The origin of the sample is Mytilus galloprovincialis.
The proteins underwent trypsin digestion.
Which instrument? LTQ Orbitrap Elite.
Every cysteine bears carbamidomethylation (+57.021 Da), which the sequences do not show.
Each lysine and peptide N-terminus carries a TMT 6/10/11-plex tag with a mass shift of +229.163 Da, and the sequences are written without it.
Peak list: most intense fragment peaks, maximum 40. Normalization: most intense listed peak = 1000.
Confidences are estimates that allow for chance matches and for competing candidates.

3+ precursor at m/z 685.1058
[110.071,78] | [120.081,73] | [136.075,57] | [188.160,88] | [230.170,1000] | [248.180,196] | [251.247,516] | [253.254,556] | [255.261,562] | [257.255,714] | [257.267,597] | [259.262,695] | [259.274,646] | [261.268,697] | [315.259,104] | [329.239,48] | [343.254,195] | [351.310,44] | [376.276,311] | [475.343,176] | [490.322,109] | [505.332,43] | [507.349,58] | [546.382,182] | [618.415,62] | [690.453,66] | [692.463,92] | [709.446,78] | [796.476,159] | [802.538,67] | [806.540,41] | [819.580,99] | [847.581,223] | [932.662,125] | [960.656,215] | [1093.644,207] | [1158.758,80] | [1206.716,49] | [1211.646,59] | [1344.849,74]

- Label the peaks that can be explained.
  y1	376.276
y2	475.343
y3	546.382
y4	709.446
y5	796.476
y8	1093.644
y9	1206.716
b1	343.254
b2	490.322
b3	847.581
b4	960.656
b6	1158.758
a1	315.259
a3	819.580
a4	932.662
internal FKL	618.415
Imm-F	120.081
Imm-Y	136.075
cleaved tag	230.170

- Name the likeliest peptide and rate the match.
  IFKLPTVSYAVK
Confidence in the match: 99%
Other candidates: none close

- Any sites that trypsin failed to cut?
  Cleavage did not occur after K3; the total is 1.

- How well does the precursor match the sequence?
  Theory gives m/z 685.1058; the error is then 0.0 ppm.